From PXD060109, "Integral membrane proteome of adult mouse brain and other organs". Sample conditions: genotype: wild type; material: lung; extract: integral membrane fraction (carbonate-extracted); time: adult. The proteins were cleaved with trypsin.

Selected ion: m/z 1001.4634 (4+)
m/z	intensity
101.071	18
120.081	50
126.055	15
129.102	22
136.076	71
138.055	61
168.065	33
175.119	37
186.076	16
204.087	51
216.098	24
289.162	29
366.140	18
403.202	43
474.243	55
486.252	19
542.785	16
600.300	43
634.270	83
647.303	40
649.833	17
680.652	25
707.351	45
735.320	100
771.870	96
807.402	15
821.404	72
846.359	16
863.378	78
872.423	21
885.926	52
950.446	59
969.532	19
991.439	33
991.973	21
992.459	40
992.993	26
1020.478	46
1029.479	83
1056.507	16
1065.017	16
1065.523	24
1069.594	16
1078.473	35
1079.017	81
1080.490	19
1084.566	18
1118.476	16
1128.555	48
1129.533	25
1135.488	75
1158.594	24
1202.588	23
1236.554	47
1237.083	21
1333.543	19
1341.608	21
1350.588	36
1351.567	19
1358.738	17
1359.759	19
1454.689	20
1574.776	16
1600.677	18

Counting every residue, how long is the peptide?
The peptide is 35 residues long.

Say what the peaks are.
735.320 [y6], 771.870 [b13^2+], 1029.479 [b18^2+], 634.270 [y5], 1079.017 [b19^2+], 863.378 [y7], 1135.488 [y10], 821.404 [b14^2+], 136.076 [Y immonium], 950.446 [b16^2+], 474.243 [y4], 885.926 [b15^2+], 120.081 [F immonium], 1128.555 [b20^2+], 1236.554 [y11], 1020.478 [b18-H2O^2+], 707.351 [b12^2+], 403.202 [y3], 600.300 [b10^2+], 992.459 [b17-NH3^2+], 647.303 [b5], 175.119 [y1], 1350.588 [y12], 1078.473 [y9], 991.439 [y8], 289.162 [y2], 216.098 [int(NT)], 872.423 [b7], 1237.083 [b22-NH3^2+], 991.973 [b17-H2O^2+], 1454.689 [b26-NH3^2+], 486.252 [b8^2+], 1333.543 [y12-NH3], 1600.677 [y14], 1084.566 [b9], 101.071 [Q immonium], 649.833 [b11^2+], 1118.476 [y10-NH3], 846.359 [y7-NH3], 542.785 [b9^2+]

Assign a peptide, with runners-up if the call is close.
FPQHHPQVIDVDEVEETGVVFSYNTGSQQTC(cam)ANNR (confident)

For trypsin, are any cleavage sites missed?
The peptide contains none.

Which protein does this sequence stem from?
Nidogen-1 (Nid1, P10493), residues 358 to 392.

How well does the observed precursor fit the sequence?
The computed m/z is 1001.4632; the error is therefore +0.2 ppm.